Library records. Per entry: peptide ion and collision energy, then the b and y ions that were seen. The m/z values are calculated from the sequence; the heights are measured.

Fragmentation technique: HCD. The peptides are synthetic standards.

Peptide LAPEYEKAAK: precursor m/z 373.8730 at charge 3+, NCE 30
147.113 18 y1
185.128 33 b2
218.150 13 y2
289.187 21 y3
355.198 5 y6^2+
411.224 5 b4
417.282 15 y4
468.245 100 y8^2+
503.764 3 y9^2+
546.325 13 y5
709.388 61 y6
838.430 53 y7

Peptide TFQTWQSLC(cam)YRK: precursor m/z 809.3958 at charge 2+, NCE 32
147.113 8 y1
249.123 24 b2
303.214 11 y2
377.182 24 b3
466.277 16 y3
478.230 16 b4
570.785 16 y8^2+
621.308 8 y9^2+
626.308 29 y4
664.309 6 b5
685.338 17 y10^2+
739.392 22 y5
758.872 10 y11^2+
826.424 81 y6
954.483 98 y7
1140.562 86 y8
1241.609 100 y9
1369.668 33 y10

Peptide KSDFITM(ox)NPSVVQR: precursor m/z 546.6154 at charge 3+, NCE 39
175.119 38 y1
216.134 3 b2
296.160 2 b5^2+
303.178 18 y2
331.161 11 b3
343.203 24 y6^2+
346.684 2 b6^2+
402.246 44 y3
420.202 2 b7^2+
478.230 27 b4
501.314 57 y4
588.346 72 y5
591.314 23 b5
685.399 100 y6
692.361 11 b6
799.442 17 y7
839.397 5 b7
953.440 4 b8

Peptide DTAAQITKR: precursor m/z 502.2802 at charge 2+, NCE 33
175.119 32 y1
217.082 36 b2
288.119 29 b3
303.214 12 y2
323.206 7 y5^2+
358.724 24 y6^2+
359.156 15 b4
394.243 49 y7^2+
404.262 42 y3
444.767 26 y8^2+
487.215 4 b5
517.346 64 y4
645.404 83 y5
716.441 100 y6
787.478 84 y7